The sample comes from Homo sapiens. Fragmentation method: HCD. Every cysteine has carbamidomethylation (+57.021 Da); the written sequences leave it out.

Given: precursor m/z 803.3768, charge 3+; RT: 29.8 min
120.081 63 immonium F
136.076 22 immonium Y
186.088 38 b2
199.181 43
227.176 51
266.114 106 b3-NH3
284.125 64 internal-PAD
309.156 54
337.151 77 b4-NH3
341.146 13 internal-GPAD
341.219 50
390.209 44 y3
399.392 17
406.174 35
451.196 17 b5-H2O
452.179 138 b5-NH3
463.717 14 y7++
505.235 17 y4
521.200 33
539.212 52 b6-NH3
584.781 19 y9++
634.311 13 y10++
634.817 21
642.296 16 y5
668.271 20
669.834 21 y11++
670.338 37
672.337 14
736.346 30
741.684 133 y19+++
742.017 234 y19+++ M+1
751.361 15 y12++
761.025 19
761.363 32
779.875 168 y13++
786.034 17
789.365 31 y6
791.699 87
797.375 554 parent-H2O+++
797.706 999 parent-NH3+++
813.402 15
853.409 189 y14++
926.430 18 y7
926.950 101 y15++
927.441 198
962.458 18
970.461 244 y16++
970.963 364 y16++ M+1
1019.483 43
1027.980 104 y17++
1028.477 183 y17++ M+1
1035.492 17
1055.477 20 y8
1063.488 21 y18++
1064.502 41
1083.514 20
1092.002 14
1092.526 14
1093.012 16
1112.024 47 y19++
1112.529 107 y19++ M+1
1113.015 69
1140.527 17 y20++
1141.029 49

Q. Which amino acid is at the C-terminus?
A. R, arginine.

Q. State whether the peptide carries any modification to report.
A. No.

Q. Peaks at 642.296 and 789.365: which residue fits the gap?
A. A residue mass of 147.068, that of phenylalanine (F), matches the observed gap of 147.069.

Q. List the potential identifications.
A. QGPADSFFGYAVLEHFHDNTR (0.99)